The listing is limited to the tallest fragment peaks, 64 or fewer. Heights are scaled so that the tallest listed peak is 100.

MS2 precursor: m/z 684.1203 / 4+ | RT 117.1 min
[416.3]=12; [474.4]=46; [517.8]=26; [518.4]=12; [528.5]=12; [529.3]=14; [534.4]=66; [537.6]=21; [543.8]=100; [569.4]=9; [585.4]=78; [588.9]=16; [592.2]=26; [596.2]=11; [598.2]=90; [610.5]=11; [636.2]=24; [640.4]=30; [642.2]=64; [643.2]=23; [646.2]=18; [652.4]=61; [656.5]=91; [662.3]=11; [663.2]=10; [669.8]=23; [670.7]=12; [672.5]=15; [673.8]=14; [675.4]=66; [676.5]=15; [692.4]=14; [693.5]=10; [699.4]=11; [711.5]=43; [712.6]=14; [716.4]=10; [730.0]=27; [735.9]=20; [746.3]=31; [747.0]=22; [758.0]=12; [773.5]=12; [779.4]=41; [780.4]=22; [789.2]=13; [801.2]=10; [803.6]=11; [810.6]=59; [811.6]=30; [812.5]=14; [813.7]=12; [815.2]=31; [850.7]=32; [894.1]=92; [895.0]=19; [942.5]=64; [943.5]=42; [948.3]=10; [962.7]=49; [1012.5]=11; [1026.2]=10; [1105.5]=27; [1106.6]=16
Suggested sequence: (+229.16)-LVGVLVHSGQASGGHYYSYIIQR (99%)
Molecular formula: C122[13C]4H194N33[15N]O34
Calculated monoisotopic mass: 2732.4601 Da
Mass error: -2.9 ppm
Matched intensity: 52%
Bond coverage: 12 of 22
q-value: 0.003
Peak identities: [(416.3, "y3"), (529.3, "y4"), (692.4, "y5"), (779.4, "y6"), (942.5, "y7"), (1105.5, "y8"), (758.0, "y13++"), (850.7, "y15++"), (894.1, "y16++"), (962.7, "y17++"), (642.2, "y17+++"), (711.5, "b5"), (810.6, "b6"), (474.4, "b7++"), (517.8, "b8++"), (610.5, "b10++"), (746.3, "b14++"), (815.2, "b15++"), (543.8, "b15+++"), (652.4, "b17+++"), (1012.5, "y18++ or b18-H2O++"), (712.6, "b5 13C"), (780.4, "y6 13C"), (811.6, "b6 13C"), (943.5, "y7 13C"), (1106.6, "y8 13C")]

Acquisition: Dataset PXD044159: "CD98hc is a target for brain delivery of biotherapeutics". Source organism: Homo sapiens. The study engineers an Fc-based transport vehicle binding CD98hc (SLC3A2) to carry antibodies across the blood-brain barrier, and characterises its kinetics and biodistribution in knock-in mice and cynomolgus monkeys. These runs are TMT-multiplexed proteomics of isolated brain vessels (capillaries), likely used to profile membrane transporter targets such as CD98hc at the blood-brain barrier. The runs are two TMT sets, each split into 8 high-pH fractions. Proteolytic enzyme: trypsin. MS instrument: Orbitrap Fusion | fragmentation: CID. Fragment tolerance: 0.5 m/z.